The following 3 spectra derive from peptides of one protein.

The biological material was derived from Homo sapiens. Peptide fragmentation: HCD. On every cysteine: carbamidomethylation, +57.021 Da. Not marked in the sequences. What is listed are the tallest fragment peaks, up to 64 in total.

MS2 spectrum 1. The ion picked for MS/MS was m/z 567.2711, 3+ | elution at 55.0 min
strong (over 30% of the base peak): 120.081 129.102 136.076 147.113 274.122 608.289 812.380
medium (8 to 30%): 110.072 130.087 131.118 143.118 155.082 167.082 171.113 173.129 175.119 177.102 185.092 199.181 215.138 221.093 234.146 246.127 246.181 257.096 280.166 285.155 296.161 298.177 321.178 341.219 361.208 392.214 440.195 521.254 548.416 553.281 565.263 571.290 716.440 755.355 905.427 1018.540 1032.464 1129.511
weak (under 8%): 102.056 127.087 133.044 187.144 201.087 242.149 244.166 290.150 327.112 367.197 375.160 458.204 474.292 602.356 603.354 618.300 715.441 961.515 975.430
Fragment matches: 147.11 [y(1) +K], 234.15 [y(2) +S], 321.18 [y(3) +S], 392.21 [y(4) +A], 521.25 [y(5) +E], 608.29 [y(6) +S], 755.36 [y(7) +F], 812.38 [y(8) +G], 975.43 [y(9) +Y], 1032.46 [y(10) +G], 1129.51 [y(11) +P], 565.26 [y(11)²⁺], 274.12 [b(2) +IC], 458.20 [b(4) +PS], 571.29 [b(5) +I], 129.10 [y(1)-H2O], 130.09 [y(1)-NH3], 440.20 [b(4)-H2O], 553.28 [b(5)-H2O], 246.13 [a(2)], 127.09 [int PG-CO], 155.08 [int PG], 167.08 [int PS-H2O], 185.09 [int PS], 201.09 [int EA], 221.09 [int GY], 280.17 [int PSI-H2O], 298.18 [int PSI], 102.06 [imm E], 120.08 [imm F], 133.04 [imm C(cam)], 136.08 [imm Y]
Potential peptides:
1) ICPSIPGYGFSEASSK	confident

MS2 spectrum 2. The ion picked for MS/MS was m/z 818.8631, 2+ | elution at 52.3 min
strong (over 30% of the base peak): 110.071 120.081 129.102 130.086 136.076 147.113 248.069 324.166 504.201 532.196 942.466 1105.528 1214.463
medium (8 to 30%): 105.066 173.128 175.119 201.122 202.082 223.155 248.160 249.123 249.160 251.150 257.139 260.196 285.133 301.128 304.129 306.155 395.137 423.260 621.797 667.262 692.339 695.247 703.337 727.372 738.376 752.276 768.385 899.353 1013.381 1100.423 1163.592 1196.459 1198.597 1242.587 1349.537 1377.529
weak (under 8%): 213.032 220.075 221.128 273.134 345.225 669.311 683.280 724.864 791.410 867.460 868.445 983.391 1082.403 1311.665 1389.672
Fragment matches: 147.11 [y(1) +K], 260.20 [y(2) +L], 423.26 [y(3) +Y], 738.38 [y(6) +NSN], 942.47 [y(8) +GF], 1105.53 [y(9) +Y], 1242.59 [y(10) +H], 621.80 [y(10)²⁺], 248.07 [b(2) +SC], 395.14 [b(3) +F], 532.20 [b(4) +H], 752.28 [b(6) +YG], 899.35 [b(7) +F], 1013.38 [b(8) +N], 1100.42 [b(9) +S], 1214.46 [b(10) +N], 1377.53 [b(11) +Y], 129.10 [y(1)-H2O], 130.09 [y(1)-NH3], 1082.40 [b(9)-H2O], 1196.46 [b(10)-H2O], 220.08 [a(2)], 504.20 [a(4)], 1349.54 [a(11)], 202.08 [int NS], 257.14 [int FH-CO], 273.13 [int HY-CO], 285.13 [int FH], 301.13 [int HY], 110.07 [imm H], 120.08 [imm F], 136.08 [imm Y]
Potential peptides:
1) SCFHYGFNSNYLK	confident

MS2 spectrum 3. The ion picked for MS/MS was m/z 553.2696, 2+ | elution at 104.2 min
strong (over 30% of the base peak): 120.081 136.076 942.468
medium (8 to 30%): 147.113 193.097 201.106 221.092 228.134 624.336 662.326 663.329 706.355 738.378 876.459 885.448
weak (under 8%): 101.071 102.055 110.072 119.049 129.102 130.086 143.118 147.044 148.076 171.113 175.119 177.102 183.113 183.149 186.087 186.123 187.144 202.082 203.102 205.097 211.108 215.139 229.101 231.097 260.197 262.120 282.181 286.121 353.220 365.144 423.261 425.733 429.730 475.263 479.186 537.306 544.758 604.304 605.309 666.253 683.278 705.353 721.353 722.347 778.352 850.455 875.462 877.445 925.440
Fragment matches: 147.11 [y(1) +K], 260.20 [y(2) +L], 423.26 [y(3) +Y], 537.31 [y(4) +N], 624.34 [y(5) +S], 738.38 [y(6) +N], 885.45 [y(7) +F], 942.47 [y(8) +G], 221.09 [b(2) +YG], 683.28 [b(6)], 129.10 [y(1)-H2O], 130.09 [y(1)-NH3], 721.35 [y(6)-NH3], 925.44 [y(8)-NH3], 666.25 [b(6)-NH3], 193.10 [a(2)], 544.76 [parent-NH3²⁺], 177.10 [int GF-CO], 202.08 [int NS], 205.10 [int GF], 262.12 [int FN], 365.14 [int SNY], 479.19 [int NSNY], 120.08 [imm F], 136.08 [imm Y]
Potential peptides:
1) YGFNSNYLK	confident

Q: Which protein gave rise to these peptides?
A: Epoxide hydrolase 1 (EPHX1, P07099).

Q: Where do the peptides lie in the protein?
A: SCFHYGFNSNYLK (79-91), YGFNSNYLK (83-91), ICPSIPGYGFSEASSK (181-196).

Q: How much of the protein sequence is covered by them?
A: 29 of 455 residues covered (6%).